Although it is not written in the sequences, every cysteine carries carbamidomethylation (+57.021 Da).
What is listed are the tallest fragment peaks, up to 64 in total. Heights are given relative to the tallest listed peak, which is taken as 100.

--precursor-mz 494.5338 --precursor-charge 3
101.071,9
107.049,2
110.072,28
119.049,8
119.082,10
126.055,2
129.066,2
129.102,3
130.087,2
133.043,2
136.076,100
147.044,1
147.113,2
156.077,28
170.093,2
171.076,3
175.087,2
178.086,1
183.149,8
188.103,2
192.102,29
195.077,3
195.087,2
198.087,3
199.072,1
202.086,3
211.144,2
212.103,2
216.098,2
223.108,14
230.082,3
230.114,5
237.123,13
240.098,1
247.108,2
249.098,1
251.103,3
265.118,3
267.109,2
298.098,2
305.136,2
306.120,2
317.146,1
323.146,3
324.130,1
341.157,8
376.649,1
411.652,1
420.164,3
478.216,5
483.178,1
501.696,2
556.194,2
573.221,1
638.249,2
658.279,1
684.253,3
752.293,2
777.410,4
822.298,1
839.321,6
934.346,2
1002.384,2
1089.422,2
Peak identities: y1 +H 156.077 | y3 +GQ 341.157 | y4 +H 478.216 | y5 +C 638.249 | y6 +N 752.293 | y6 2+ 376.649 | y7 +S 839.321 | y7 2+ 420.164 | y8 +Y 1002.384 | y8 2+ 501.696 | y9 +S 1089.422 | b2 +YT 265.118 | y2-NH3 267.109 | y3-H2O 323.146 | y3-NH3 324.130 | y7-NH3 822.298 | y7-NH3 2+ 411.652 | b2-H2O 247.108 | a2 237.123 | QS-CO internal 188.103 | HG internal 195.087 | QS-H2O internal 198.087 | TQ-H2O internal 212.103 | QS internal 216.098 | SY-CO internal 223.108 | TQ internal 230.114 | SY internal 251.103 | CH internal 298.098 | TQS internal 317.146 | CHGQ internal 483.178 | immonium Q 101.071 | immonium H 110.072 | immonium C(cam) 133.043 | immonium Y 136.076
Possible identities:
1. YTQSYSNCHGQH - near certain
Calculated mass: 1480.5790 Da; Share of listed intensity explained: 71%; Backbone bonds with an ion: 9 of 11; Termini: one end was not made by the enzyme

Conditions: The sample was prepared from Rattus norvegicus. Sample details: method: nanoLC-MS/MS, data-dependent acquisition, label-free. Digestion protease: trypsin.